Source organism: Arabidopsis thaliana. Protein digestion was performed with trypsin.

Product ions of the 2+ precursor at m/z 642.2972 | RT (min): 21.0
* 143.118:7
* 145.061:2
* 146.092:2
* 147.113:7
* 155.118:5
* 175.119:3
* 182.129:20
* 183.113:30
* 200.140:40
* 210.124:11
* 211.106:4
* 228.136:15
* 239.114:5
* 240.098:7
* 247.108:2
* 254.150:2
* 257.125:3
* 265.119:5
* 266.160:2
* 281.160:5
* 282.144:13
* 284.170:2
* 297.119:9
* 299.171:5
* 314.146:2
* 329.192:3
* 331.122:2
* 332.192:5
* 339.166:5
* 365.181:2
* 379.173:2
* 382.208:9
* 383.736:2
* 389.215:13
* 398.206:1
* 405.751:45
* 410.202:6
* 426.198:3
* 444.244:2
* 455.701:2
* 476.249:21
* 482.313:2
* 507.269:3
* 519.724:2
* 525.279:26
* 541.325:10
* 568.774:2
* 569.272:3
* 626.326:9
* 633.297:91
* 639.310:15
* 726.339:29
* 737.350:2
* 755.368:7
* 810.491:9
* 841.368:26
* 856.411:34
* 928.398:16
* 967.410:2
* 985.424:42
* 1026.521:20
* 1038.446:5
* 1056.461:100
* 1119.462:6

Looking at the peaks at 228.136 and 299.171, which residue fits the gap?
Taking the difference yields 71.035, in agreement with alanine (A), residue mass 71.037.

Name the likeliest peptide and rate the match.
1) QVAGSDSYSGGQK (confidence 99%)

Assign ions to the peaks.
145.061 GS internal; 147.113 y1; 200.140 a2; 210.124 b2-H2O; 211.106 b2-NH3; 228.136 b2; 281.160 b3-H2O; 282.144 b3-NH3; 299.171 b3; 332.192 y3; 339.166 b4-NH3; 389.215 y4; 426.198 b5-NH3; 455.701 y9-H2O++; 476.249 y5; 519.724 y11-H2O++; 633.297 precursor-H2O++; 639.310 y6; 726.339 y7; 841.368 y8; 928.398 y9; 967.410 y10-H2O; 985.424 y10; 1038.446 y11-H2O; 1056.461 y11; 1119.462 b12-H2O

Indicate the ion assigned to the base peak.
Assignment for m/z 1056.461: y11, i.e. the last 11 residues (AGSDSYSGGQK), charge 1+.

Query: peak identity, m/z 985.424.
Assignment for m/z 985.424: y10, i.e. the last 10 residues (GSDSYSGGQK), charge 1+.

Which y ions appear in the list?
y1, y3, y4, y5, y6, y7, y8, y9, y10 and y11.